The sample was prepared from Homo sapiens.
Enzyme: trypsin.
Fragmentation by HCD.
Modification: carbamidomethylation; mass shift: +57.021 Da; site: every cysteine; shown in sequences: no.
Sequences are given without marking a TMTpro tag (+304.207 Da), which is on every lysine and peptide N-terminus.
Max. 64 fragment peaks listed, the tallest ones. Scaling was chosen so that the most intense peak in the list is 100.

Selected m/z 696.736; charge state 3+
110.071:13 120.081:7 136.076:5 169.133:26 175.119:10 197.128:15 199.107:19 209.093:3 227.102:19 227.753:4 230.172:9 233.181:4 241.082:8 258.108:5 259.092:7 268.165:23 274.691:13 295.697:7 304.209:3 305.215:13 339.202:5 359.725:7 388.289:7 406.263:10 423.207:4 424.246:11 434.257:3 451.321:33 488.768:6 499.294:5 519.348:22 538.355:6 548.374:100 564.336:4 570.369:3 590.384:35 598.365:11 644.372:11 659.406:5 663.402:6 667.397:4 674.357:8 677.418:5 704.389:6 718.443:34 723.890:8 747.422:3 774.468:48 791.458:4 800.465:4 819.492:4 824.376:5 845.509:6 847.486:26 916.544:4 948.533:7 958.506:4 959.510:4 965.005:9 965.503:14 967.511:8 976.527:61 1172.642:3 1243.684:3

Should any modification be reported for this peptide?
None.

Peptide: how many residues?
Length: 14 residues.

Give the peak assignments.
y1 = 451.321 | y2 = 548.374 | y2^2 = 274.691 | y3 = 677.418 | y4 = 774.468 | y5 = 845.509 | y6 = 916.544 | b1 = 406.263 | b2 = 519.348 | b3 = 590.384 | b4 = 718.443 | b5 = 847.486 | b6 = 976.527 | b8 = 1172.642 | b9 = 1243.684 | y3-H2O = 659.406 | b6-NH3 = 959.510 | a5 = 819.492 | a6 = 948.533 | int. PV-CO = 169.133 | int. PV = 197.128 | int. EP-CO = 199.107 | int. EP-H2O = 209.093 | int. EP = 227.102 | int. EE-H2O = 241.082 | int. QE = 258.108 | int. EE = 259.092 | int. PVA = 268.165 | int. PVAA = 339.202 | tag ion = 305.215

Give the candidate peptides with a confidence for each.
TLAQEEPVAAPEPK, 0.99